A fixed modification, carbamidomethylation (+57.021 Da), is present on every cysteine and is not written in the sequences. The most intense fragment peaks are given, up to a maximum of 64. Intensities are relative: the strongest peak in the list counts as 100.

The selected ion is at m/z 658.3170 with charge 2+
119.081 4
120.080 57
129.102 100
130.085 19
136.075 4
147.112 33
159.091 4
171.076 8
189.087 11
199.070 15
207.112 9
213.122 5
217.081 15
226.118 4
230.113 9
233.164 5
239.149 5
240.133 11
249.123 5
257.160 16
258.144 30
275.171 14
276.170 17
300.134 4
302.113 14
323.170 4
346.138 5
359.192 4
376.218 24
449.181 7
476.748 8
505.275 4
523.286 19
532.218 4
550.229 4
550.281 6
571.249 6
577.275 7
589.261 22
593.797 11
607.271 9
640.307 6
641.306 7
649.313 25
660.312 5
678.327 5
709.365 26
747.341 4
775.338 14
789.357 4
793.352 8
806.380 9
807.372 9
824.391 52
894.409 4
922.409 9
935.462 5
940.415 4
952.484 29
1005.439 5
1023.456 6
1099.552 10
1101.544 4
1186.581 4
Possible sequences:
1. ESFKDWFTQK, probability 99%
PTMs: none; Elemental formula: C62H86N14O18; Monoisotopic mass: 1314.6245 Da; Precursor mass error: -3.8 ppm; Intensity explained: 86%; Bonds covered: 9 of 9; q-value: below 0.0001; Measured neutral mass: 1314.619 Da
Annotated peaks:
m/z 120.080: Imm-F
m/z 129.102: y1-H2O
m/z 130.085: y1-NH3
m/z 147.112: y1
m/z 159.091: Imm-W
m/z 189.087: a2
m/z 199.070: b2-H2O
m/z 217.081: b2
m/z 230.113: internal TQ
m/z 249.123: internal FT
m/z 257.160: y2-H2O
m/z 258.144: y2-NH3
m/z 275.171: y2
m/z 276.170: internal FK
m/z 302.113: internal DW
m/z 346.138: b3-H2O
m/z 359.192: y3-NH3
m/z 376.218: y3
m/z 449.181: internal DWF
m/z 476.748: y7 2+
m/z 505.275: y4-H2O
m/z 523.286: y4
m/z 550.229: internal DWFT
m/z 550.281: y8 2+
m/z 577.275: internal FKDW
m/z 589.261: b5-H2O
m/z 593.797: y9 2+
m/z 607.271: b5
m/z 649.313: p-H2O 2+
m/z 709.365: y5
m/z 775.338: b6-H2O
m/z 793.352: b6
m/z 806.380: y6-H2O
m/z 807.372: y6-NH3
m/z 824.391: y6
m/z 922.409: b7-H2O
m/z 935.462: y7-NH3
m/z 940.415: b7
m/z 952.484: y7
m/z 1023.456: b8-H2O
m/z 1099.552: y8
m/z 1186.581: y9

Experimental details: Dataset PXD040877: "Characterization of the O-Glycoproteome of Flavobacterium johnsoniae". Taxonomy: Flavobacterium johnsoniae UW101. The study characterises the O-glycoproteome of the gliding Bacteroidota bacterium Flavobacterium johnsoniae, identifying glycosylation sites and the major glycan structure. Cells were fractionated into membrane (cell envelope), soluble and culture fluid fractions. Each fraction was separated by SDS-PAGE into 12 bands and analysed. Conditions of this sample: strain: UW101; extract: SDS-PAGE gel bands, trypsin digest. Digested with trypsin. These spectra were measured on Orbitrap Fusion Lumos.